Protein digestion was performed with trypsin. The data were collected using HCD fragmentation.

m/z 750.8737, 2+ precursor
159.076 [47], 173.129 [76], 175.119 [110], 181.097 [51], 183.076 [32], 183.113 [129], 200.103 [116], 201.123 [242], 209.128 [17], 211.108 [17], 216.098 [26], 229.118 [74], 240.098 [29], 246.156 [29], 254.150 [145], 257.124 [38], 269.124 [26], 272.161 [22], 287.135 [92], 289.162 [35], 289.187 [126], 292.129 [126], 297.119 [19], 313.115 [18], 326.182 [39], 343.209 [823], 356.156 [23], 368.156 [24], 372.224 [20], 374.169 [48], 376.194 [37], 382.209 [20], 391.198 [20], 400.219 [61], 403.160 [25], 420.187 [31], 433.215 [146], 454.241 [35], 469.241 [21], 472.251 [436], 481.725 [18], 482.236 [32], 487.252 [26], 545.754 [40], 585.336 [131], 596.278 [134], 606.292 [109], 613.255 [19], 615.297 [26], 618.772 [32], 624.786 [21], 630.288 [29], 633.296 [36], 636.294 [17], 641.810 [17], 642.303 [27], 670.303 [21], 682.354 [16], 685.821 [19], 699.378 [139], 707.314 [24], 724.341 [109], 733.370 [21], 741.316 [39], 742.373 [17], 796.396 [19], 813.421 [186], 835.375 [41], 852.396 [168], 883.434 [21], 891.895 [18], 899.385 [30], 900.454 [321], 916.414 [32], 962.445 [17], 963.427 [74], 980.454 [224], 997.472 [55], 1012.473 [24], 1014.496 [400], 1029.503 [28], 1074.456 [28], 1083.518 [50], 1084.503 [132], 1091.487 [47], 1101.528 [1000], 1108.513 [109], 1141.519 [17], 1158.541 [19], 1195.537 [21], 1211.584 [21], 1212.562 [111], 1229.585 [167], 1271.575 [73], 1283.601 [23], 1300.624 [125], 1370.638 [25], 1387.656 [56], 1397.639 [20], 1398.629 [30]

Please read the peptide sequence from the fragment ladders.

The 2+ precursor ion, m/z 750.8737, has neutral mass 1499.733 Da.

y ladder (C-terminus first), start = water + proton (19.018):
y1 175.119: +156.101 = R
y2 246.156: +71.037 = A
y3 343.209: +97.053 = P
y4 472.251: +129.042 = E
y5 585.336: +113.085 = L/I
y6 699.378: +114.042 = N
y7 813.421: +114.043 = N
y8 900.454: +87.033 = S
y9 1014.496: +114.042 = N
y10 1101.528: +87.032 = S
y11 1229.585: +128.057 = Q
y12 1300.624: +71.039 = A
y13 1387.656: +87.032 = S
The last y ion falls 113.08 short of MH+, which corresponds to L/I

b series from the N-terminal end, starting value H+ (1.007):
b2 201.123: +200.116 = a gap (could be L/I + S, or T + V, in either order)
b3 272.161: +71.038 = A
b4 400.219: +128.058 = Q
b5 487.252: +87.033 = S
b(n) 916.414: +429.162 = a gap, not read here
b(n) 1029.503: +113.089 = L/I
b(n) 1158.541: +129.038 = E
Last b ion to whole peptide (MH+, less water): 324.19 = a gap, not read here

LSAQSNSNNIEPAR matches; calculated mass 1499.733 Da. These steps cannot tell L from I.

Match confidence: 99%
Fragment matches:
- 159.076: int. SA
- 173.129: a2
- 175.119: y1
- 183.113: b2-H2O
- 200.103: int. AQ
- 201.123: b2
- 216.098: int. QS
- 246.156: y2
- 254.150: b3-H2O
- 269.124: int. SAQ-H2O
- 272.161: b3
- 287.135: int. SAQ
- 326.182: y3-NH3
- 343.209: y3
- 372.224: a4
- 374.169: int. SAQS
- 382.209: b4-H2O
- 400.219: b4
- 403.160: int. SNSN
- 454.241: y4-H2O
- 469.241: b5-H2O
- 472.251: y4
- 487.252: b5
- 585.336: y5
- 606.292: y11-H2O++
- 615.297: y11++
- 641.810: y12-H2O++
- 642.303: y12-NH3++
- 682.354: y6-NH3
- 685.821: y13-NH3++
- 699.378: y6
- 796.396: y7-NH3
- 813.421: y7
- 883.434: y8-NH3
- 899.385: b9-NH3
- 900.454: y8
- 916.414: b9
- 997.472: y9-NH3
- 1012.473: b10-NH3
- 1014.496: y9
- 1029.503: b10
- 1083.518: y10-H2O
- 1084.503: y10-NH3
- 1101.528: y10
- 1141.519: b11-NH3
- 1158.541: b11
- 1211.584: y11-H2O
- 1212.562: y11-NH3
- 1229.585: y11
- 1283.601: y12-NH3
- 1300.624: y12
- 1370.638: y13-NH3
- 1387.656: y13